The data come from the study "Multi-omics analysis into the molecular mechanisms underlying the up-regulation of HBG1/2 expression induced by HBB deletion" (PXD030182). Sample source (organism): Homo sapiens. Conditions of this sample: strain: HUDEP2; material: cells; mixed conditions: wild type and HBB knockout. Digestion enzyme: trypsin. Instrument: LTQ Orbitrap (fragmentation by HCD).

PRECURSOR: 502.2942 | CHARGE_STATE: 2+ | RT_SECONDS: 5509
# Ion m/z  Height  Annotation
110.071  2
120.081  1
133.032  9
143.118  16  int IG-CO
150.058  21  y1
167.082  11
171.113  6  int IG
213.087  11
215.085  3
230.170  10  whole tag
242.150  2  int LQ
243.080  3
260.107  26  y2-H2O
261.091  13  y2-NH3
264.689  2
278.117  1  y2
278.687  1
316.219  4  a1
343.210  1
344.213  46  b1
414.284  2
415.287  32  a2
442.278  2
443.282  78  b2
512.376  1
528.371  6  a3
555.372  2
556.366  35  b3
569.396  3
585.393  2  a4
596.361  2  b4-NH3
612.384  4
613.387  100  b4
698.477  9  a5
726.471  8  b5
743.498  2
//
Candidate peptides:
1) [+229.1629]-NVIGLQM (99%)
Monoisotopic mass: 1002.5735 Da
Cleavages seen: 6 of 6
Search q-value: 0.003